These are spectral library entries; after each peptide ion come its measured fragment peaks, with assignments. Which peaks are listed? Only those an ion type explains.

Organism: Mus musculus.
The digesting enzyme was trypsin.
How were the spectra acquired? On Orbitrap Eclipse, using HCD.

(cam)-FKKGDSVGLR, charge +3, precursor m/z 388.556
84.081,33.3 imm K-NH3
86.096,37.3 imm L/I
120.081,46.4 imm F
158.092,13.8 y1-NH3
175.119,52.8 y1
177.102,77.0 a1
288.203,8.8 y2
317.172,5.0 b5²⁺
328.198,8.1 y3-NH3
333.192,3.9 b2
345.225,100.0 y3
416.237,7.9 y8²⁺
429.243,6.0 int. KKGD
444.294,18.6 y4
480.285,8.4 y9²⁺
531.323,23.2 y5
703.372,24.6 y7
831.463,10.4 y8
Certainty: probable

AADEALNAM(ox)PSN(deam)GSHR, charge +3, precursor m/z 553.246
110.071,7.5 imm H
115.086,21.0 a2
143.081,17.1 b2
157.097,6.4 int. PS-CO
158.092,5.6 y1-NH3
175.118,22.1 y1
185.091,5.5 int. PS
245.076,16.2 int. DE
258.109,13.2 b3
299.171,9.5 int. ALN
316.114,20.9 int. ADE
333.123,6.3 int. NAM(ox)
378.175,13.8 y7²⁺
387.150,7.5 b4
456.232,26.8 y4
458.184,6.2 b5
571.259,28.3 y5
600.765,5.7 y11²⁺
658.290,15.1 y6
685.310,5.6 b7
737.334,11.1 y7-H2O
738.323,6.5 y7-NH3
755.342,100.0 y7
838.383,5.5 y8-CH4SO
902.388,10.6 y8
909.419,5.3 y9-CH4SO
973.415,6.4 y9
1023.471,5.8 b11-CH4SO
1087.459,6.5 b11
Certainty: secure